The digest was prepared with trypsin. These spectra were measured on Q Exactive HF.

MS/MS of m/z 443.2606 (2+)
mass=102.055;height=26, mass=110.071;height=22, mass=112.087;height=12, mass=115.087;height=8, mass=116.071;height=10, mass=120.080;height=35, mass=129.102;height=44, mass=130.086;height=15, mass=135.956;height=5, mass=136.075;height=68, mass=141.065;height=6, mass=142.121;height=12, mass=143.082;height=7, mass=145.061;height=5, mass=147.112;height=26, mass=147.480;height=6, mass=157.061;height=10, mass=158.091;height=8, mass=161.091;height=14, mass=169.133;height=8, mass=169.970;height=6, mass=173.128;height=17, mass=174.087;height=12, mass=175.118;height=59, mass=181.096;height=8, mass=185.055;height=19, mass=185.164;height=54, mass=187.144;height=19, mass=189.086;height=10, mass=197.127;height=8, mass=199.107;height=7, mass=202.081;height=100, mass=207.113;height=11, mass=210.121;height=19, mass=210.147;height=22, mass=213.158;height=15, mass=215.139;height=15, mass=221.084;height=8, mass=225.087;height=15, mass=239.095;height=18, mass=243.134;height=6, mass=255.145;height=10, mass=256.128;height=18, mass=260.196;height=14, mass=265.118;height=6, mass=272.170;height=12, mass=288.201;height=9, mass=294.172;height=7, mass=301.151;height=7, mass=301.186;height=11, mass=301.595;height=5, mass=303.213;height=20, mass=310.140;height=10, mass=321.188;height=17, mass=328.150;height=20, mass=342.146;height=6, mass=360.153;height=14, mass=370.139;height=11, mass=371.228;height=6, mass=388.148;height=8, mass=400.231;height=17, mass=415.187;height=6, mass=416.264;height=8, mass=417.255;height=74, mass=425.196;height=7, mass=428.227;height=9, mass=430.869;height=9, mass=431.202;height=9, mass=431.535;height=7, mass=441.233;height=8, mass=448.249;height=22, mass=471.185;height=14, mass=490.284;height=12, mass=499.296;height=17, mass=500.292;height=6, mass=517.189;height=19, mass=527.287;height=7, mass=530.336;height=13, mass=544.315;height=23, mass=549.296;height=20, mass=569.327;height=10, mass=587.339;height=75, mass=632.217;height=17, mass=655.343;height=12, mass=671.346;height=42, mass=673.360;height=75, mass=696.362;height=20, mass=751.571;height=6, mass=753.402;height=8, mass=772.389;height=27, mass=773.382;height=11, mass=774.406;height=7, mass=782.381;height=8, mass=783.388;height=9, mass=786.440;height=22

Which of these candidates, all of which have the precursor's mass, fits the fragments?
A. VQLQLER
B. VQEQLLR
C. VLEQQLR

C
The counts of b and y ions that match are 2 for A, 3 for B and 7 for C.

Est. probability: 0.99
Fragment annotation:
102.055	Imm-E
112.087	Imm-R-NH3
158.091	y1-NH3
175.118	y1
185.164	a2
213.158	b2
288.201	y2
416.264	y3
527.287	y4-NH3
544.315	y4
655.343	y5-H2O
673.360	y5
786.440	y6